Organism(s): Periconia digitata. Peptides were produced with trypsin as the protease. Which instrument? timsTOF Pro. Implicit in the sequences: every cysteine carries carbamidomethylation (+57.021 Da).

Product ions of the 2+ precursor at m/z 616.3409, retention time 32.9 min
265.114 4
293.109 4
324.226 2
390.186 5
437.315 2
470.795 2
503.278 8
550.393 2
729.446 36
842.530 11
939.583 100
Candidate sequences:
1) YEPILIIGADK [85%]
Molecular formula: C58H94N12O17
Explained intensity: 95%
Bonds covered: 4 of 10
Taxon: Periconia digitata
Termini: one end was not made by the enzyme
Order taken from the database: Y1-E2, I7-K11
Peak annotations:
  503.278 y5+
  729.446 y7+
  842.530 y8+
  939.583 y9+
  293.109 b2+
  265.114 a2+
  324.226 internal-PIL
  550.393 internal-PILII